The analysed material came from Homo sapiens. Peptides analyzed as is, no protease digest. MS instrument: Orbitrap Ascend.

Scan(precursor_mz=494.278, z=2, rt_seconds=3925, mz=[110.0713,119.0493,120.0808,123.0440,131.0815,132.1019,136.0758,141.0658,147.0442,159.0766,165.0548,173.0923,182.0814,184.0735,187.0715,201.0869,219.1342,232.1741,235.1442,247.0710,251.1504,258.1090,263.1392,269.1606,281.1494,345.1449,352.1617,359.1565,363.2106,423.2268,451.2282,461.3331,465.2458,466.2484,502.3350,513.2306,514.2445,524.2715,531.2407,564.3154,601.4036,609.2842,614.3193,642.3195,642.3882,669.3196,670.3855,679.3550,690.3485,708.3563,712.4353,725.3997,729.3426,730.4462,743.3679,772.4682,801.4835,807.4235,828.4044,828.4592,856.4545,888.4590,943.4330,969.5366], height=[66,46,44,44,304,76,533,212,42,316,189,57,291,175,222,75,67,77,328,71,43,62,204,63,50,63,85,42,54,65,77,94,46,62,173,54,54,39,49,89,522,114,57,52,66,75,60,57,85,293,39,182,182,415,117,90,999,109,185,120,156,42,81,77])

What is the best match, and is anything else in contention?
GEAEVRTLL
Assignment confidence: firm
Lower-ranked matches: -

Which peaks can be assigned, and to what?
132.1019 [y1], 159.0766 [a2], 187.0715 [b2], 258.1090 [b3], 502.3350 [y4], 601.4036 [y5], 642.3195 [b6], 712.4353 [y6-H2O], 730.4462 [y6], 743.3679 [b7], 801.4835 [y7], 828.4592 [a8], 856.4545 [b8]

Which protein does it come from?
WD repeat-containing protein 81 (WDR81, Q562E7), residues 83 to 91.

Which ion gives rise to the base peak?
The signal at m/z 801.4835 is annotated y7: the last 7 residues (AEVRTLL), charge 1+.

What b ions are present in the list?
b2, b3, b6, b7 and b8.

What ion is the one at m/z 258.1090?
Peak at m/z 258.1090, assigned b3: the first 3 residues (GEA), charge 1+.